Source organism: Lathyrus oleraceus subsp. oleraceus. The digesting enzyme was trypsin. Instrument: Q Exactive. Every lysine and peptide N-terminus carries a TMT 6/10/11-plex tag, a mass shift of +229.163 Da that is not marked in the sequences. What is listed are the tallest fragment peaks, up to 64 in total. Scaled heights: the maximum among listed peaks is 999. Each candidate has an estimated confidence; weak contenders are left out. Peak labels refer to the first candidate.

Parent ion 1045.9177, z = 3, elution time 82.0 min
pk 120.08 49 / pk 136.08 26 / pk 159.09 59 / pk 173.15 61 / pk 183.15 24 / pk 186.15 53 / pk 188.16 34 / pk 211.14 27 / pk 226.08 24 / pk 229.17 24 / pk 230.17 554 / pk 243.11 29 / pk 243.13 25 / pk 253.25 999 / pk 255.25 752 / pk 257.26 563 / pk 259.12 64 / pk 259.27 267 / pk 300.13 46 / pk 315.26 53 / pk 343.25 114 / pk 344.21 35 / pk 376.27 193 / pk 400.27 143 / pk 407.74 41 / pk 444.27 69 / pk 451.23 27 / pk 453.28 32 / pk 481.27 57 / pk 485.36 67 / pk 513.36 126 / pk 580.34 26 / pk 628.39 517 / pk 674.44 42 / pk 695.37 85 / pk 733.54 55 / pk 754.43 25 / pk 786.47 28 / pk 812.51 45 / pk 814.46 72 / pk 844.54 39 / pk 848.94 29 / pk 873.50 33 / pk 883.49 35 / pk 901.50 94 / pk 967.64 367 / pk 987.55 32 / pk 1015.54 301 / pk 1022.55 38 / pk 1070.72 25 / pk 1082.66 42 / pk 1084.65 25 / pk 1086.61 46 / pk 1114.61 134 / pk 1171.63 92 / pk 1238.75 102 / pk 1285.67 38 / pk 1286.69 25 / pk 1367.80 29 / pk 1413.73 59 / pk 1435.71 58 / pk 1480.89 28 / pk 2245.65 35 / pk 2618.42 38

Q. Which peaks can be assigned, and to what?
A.
- 376.27: y1 +K
- 733.54: y2 +K
- 967.64: y4 +SF
- 1082.66: y5 +D
- 1238.75: y7 +GV
- 1367.80: y8 +E
- 1480.89: y9 +L
- 343.25: b1 +L
- 400.27: b2 +G
- 513.36: b3 +I
- 628.39: b4 +D
- 814.46: b5 +W
- 901.50: b6 +S
- 1015.54: b7 +N
- 1114.61: b8 +V
- 1171.63: b9 +G
- 1285.67: b10 +N
- 1413.73: b11 +Q
- 883.49: b6-H2O
- 315.26: a1
- 485.36: a3
- 786.47: a5
- 873.50: a6
- 987.55: a7
- 1086.61: a8
- 300.13: int(GNQ)
- 120.08: Imm-F
- 159.09: Imm-W
- 230.17: tag ion

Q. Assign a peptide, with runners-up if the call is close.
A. LGIDWSNVGNQLELEGVDSFKK
Confidence: 99%
Competing matches: -

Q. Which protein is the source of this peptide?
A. Transaldolase (KIW84_036279, A0A9D5B6T3, Pisum sativum), residues 401 to 422.